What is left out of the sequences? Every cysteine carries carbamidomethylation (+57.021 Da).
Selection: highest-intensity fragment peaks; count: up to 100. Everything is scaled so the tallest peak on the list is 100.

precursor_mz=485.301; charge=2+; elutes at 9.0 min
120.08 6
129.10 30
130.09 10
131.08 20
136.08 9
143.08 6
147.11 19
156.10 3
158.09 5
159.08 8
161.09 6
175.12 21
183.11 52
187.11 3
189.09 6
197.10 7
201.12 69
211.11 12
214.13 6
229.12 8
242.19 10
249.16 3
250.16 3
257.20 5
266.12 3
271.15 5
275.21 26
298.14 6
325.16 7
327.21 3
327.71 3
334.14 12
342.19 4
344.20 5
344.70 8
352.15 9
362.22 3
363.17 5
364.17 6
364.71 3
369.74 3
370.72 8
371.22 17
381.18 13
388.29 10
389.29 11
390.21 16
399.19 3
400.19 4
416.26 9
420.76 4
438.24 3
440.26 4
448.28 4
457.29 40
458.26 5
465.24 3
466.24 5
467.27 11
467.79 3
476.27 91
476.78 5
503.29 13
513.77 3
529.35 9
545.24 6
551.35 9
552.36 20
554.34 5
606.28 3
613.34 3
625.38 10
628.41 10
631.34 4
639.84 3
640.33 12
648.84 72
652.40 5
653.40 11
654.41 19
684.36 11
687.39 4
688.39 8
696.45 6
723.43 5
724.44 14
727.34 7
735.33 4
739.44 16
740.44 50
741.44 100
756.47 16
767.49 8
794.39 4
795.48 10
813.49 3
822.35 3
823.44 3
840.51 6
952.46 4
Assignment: GRQVIAVAR (0.90)
Formula: C41H76N16O11; Theoretical neutral mass: 968.5879 Da; Intensity explained: 14%; Bond coverage: 7 of 8; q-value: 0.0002; Measured neutral mass: 968.587 Da
Ion assignments: 158.09 y1-NH3 | 175.12 y1 | 197.10 b2-NH3 | 214.13 b2 | 325.16 b3-NH3 | 342.19 b3 | 416.26 y4 | 448.28 y8-NH3++ | 476.78 parent-NH3++ | 529.35 y5 | 554.34 b5 | 625.38 b6 | 628.41 y6 | 696.45 a7 | 724.44 b7 | 739.44 y7-NH3 | 756.47 y7 | 767.49 a8 | 795.48 b8

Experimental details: organism=Homo sapiens. Experimental condition: strain: HEK293T; material: cell lysate immunoprecipitate; genotype: Flag-DCLK1 overexpression; extract: co-immunoprecipitation. Proteins were proteolysed with trypsin. Fragmentation was carried out by HCD, with Q Exactive Plus as the instrument.